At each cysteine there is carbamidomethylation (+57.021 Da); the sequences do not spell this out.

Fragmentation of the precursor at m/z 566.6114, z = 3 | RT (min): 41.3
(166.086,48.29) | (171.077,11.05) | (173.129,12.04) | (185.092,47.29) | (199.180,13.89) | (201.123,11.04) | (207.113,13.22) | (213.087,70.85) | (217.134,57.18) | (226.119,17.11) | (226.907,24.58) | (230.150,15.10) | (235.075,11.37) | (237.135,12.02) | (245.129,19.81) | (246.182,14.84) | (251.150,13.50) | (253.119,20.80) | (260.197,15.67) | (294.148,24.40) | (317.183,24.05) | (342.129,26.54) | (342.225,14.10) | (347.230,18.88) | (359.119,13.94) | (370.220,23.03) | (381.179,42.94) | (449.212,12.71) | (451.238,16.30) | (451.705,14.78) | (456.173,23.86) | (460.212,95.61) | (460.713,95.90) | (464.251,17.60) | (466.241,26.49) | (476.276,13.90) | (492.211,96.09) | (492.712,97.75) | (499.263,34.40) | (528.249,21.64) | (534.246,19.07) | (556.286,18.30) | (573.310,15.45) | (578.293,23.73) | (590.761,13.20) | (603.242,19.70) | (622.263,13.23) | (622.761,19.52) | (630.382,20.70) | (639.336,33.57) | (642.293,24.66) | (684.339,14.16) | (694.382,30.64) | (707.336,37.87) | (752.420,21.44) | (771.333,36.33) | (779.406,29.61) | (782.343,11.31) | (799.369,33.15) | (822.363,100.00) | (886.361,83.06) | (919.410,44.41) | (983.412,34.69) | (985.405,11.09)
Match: RNVEGQDM[+15.9949]LYQ[+0.9840]SLK (confidence 0.90)
Elemental formula: C71H116N20O26S
Monoisotopic mass: 1696.8090 Da
Error: +2.0 ppm
Matched intensity: 13%
Precursor neutral mass: 1696.812 Da
Order taken from the database: R1-V3, L13-K14
Labelled peaks: [(260.197, "y2"), (347.230, "y3"), (476.276, "y4"), (639.336, "y5"), (752.420, "y6"), (370.220, "b3"), (499.263, "b4"), (556.286, "b5"), (684.339, "b6"), (799.369, "b7"), (782.343, "b7-NH3"), (342.225, "a3")]

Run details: Digested with trypsin. MS instrument: Orbitrap Exploris 480 | fragmentation: HCD.